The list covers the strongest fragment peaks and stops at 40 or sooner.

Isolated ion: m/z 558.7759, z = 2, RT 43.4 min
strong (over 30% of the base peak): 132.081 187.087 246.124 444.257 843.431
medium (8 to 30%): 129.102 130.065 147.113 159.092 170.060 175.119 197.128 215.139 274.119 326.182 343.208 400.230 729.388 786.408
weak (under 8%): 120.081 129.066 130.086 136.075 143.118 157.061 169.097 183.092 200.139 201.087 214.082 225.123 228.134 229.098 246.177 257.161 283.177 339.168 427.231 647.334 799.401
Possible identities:
- SWGGGIDTPAR (99%)
Molecular formula: C48H73N15O16; Theoretical neutral mass: 1115.5360 Da; Error: +1.1 ppm; Backbone bonds with an ion: 6 of 10; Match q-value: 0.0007; Protein match: Bacterial extracellular solute-binding protein, family 5 (TDE_2756, Q73J20); Location: 438-448; Species: Treponema denticola; Observed mass: 1115.537 Da; Order not fixed by the main ion series: S1-W2, G5-D7, P9-A10
Fragment annotation: {"159.092": "immonium W", "169.097": "PA internal", "175.119": "y1", "228.134": "GGI internal", "246.124": "a2", "274.119": "b2", "326.182": "y3-NH3", "343.208": "y3", "427.231": "y4-NH3", "444.257": "y4", "729.388": "y7", "786.408": "y8", "843.431": "y9"}

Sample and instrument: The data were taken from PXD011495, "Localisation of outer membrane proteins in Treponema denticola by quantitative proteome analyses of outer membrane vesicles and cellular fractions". The origin of the sample is Treponema denticola ATCC 35405. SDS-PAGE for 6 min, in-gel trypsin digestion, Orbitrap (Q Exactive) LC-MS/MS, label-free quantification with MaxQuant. Conditions of this sample: strain: ATCC 35405. The protein sample was treated with trypsin for digestion. These spectra were measured on Q Exactive.